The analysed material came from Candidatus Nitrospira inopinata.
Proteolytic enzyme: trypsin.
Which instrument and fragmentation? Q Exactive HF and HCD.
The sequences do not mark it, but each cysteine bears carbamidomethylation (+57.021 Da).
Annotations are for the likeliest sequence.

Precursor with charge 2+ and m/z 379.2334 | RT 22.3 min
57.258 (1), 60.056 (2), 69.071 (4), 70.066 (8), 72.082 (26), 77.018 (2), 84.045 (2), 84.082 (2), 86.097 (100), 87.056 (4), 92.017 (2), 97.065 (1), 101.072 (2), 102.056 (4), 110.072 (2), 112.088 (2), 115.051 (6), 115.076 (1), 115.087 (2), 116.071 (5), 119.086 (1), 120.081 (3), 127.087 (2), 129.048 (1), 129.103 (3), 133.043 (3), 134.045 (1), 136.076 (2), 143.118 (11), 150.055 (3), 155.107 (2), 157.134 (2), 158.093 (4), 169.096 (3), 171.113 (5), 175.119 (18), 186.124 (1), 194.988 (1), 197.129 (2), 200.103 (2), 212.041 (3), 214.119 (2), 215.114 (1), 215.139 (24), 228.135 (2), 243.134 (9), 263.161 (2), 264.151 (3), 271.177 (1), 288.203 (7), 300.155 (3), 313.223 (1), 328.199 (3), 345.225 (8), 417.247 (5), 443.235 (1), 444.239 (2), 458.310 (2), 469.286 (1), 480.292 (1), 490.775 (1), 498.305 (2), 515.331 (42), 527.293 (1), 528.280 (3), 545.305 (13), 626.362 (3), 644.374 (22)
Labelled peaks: y1 175.119, y2 288.203, y3 345.225, y4 458.310, y5 515.331, y6 644.374, b2 243.134, b3 300.155, y1-NH3 158.093, y2-NH3 271.177, y3-NH3 328.199, y5-NH3 498.305, y6-H2O 626.362, a2 215.139, GI-CO internal 143.118, GI internal 171.113, GIG internal 228.135, immonium E-H2O 84.045, immonium L/I 86.097, immonium E 102.056, immonium R-NH3 112.088
Candidate peptides:
#1 IEGIGIR | near certain, 99%
PTMs: none | Elemental formula: C33H60N10O10 | Mass error: +3.8 ppm | Matched intensity: 66% | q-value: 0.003 | Order not shown by the fragments: none